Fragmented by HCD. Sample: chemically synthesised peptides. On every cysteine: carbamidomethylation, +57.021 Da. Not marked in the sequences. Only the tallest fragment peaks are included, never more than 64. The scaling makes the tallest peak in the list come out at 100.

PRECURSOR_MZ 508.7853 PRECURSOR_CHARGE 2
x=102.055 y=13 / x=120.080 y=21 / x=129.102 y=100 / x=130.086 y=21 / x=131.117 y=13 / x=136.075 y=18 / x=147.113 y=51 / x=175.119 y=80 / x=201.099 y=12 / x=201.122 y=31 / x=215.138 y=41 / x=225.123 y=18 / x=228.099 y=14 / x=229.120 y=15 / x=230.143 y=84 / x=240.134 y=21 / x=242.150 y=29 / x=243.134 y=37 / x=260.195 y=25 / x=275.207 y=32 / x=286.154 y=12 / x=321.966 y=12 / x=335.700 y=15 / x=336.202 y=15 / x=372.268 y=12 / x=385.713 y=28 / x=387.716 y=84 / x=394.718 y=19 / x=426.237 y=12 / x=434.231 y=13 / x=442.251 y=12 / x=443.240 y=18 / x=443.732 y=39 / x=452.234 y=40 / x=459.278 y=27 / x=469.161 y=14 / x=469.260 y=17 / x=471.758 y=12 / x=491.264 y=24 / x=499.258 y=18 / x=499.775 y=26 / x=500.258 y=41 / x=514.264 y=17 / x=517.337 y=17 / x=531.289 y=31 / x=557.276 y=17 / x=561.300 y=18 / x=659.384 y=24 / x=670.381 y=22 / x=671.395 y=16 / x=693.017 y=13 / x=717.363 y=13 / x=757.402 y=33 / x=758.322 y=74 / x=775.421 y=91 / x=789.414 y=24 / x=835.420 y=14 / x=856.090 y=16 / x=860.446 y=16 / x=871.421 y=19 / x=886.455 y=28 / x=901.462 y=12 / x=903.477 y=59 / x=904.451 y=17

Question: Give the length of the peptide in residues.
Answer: Peptide length = 8 residues.

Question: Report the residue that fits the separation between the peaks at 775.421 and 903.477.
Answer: They sit 128.056 apart, and that matches glutamine (Q) (residue mass 128.059).

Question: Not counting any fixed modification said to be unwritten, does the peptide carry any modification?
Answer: Modifications to report: none.

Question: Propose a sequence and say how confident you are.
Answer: IQEELEKK [high]

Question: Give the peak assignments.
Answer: 102.055 = imm. E | 129.102 = y1-18 | 130.086 = y1-17 | 147.113 = y1 | 225.123 = b2-17 | 242.150 = b2 | 275.207 = y2 | 443.240 = y7-18^2+ | 443.732 = y7-17^2+ | 499.775 = p-18^2+ | 517.337 = y4 | 757.402 = y6-18 | 775.421 = y6 | 886.455 = y7-17 | 903.477 = y7

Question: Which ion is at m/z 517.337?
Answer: Identity of m/z 517.337: y4 - the last 4 residues (LEKK), charge 1+.